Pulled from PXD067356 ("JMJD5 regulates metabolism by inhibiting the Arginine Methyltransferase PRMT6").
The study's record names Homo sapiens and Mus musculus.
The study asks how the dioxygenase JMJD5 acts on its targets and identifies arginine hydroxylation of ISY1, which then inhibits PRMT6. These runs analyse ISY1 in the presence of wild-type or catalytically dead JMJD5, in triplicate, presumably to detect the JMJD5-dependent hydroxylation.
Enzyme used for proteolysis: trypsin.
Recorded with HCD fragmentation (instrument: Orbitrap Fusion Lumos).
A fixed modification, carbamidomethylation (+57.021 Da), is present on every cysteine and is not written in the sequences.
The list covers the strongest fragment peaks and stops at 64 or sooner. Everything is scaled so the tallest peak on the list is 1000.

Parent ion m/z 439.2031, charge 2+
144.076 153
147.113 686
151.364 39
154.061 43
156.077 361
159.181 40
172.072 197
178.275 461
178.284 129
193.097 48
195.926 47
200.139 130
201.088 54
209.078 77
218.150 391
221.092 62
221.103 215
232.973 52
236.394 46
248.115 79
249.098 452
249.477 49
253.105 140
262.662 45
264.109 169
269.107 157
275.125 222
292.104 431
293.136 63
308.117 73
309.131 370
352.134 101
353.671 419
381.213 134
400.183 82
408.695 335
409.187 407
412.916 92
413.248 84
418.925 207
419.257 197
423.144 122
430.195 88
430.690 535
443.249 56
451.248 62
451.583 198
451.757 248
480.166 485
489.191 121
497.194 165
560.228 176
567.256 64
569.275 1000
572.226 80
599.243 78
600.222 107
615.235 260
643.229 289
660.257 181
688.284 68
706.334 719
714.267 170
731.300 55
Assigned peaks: y1 +K at 147.113; y2 +A at 218.150; y3 +Y at 381.213; y5 +MG at 569.275; y6 +H at 706.334; y6^2 at 353.671; b1 +[+43.0058]-Q at 172.072; b2 +H at 309.131; b4 +MG at 497.194; b4^2 at 249.098; b5 +Y at 660.257; y2-H2O at 200.139; b2-NH3 at 292.104; b3-NH3 at 423.144; b4-NH3 at 480.166; b5-NH3 at 643.229; b6-NH3 at 714.267; a1 at 144.076; p-H2O^2 at 430.195; p-NH3^2 at 430.690; int. GY-CO at 193.097; int. GY at 221.092; int. HM at 269.107; int. MGY at 352.134; int. HMGY at 489.191
Possible identities: {"[+43.0058]-QHMGYAK": 0.75, "another sequence or form": 0.25}